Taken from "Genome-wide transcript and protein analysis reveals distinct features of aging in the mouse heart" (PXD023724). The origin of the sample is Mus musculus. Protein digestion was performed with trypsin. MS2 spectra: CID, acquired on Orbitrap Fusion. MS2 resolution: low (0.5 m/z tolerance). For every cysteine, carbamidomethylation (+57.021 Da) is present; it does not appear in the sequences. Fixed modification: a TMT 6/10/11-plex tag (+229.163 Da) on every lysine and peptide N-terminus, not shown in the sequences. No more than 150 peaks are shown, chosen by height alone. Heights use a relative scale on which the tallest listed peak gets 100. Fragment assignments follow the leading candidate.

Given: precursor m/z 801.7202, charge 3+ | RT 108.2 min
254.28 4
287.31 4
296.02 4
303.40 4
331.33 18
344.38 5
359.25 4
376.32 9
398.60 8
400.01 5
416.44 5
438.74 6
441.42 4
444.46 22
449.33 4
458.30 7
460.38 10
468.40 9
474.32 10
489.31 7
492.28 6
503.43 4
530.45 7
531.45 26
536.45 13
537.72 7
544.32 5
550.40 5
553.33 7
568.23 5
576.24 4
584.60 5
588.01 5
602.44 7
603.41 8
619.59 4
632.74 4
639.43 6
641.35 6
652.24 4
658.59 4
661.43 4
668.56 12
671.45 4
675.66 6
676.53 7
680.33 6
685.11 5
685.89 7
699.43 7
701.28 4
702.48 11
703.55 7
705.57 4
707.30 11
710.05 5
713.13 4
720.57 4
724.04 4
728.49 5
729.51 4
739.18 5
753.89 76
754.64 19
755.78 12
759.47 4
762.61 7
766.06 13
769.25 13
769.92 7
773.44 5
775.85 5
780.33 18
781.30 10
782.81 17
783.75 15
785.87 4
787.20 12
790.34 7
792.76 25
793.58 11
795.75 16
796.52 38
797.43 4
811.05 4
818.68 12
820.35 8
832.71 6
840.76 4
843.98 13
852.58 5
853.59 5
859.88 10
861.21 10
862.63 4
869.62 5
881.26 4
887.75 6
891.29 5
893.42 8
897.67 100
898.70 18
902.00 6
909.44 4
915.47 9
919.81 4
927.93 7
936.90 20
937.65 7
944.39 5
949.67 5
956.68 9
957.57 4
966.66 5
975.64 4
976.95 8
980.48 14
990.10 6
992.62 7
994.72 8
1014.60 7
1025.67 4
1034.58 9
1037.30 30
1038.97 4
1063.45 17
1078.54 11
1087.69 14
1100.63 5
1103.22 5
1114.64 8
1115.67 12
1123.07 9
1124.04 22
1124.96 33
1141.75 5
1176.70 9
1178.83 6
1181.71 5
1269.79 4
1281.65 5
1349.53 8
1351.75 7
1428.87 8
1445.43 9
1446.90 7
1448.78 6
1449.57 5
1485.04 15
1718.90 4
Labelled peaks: y1 +K at 376.32 | y2 +C at 536.45 | y3 +Y at 699.43 | y4 +P at 796.52 | y5 +T at 897.67 | y6 +D(+21.98) at 1034.58 | y7 +F at 1181.71 | y12 at 1718.90 | y12^2 at 859.88 | y14^2 +PG at 936.90 | y15^2 +S at 980.48 | y16^2 +L at 1037.30 | b1 +T at 331.33 | b2 +L at 444.46 | b3 +S at 531.45 | b12^2 at 753.89 | b16^2 at 1014.60 | b14-H2O^2 at 843.98 | a1 at 303.40 | a2 at 416.44 | a3 at 503.43 | y4+i at 797.43 | y5+i at 898.70
Rank 1: TLSPGDSFSTFDTPYCK with a sodium ion in place of a proton (+21.982 Da) (unlocalised)
Conf.: fairly high
Protein match: Omega-amidase NIT2 (Nit2, Q9JHW2)
Residues: 131-147
Measured neutral mass: 2402.139 Da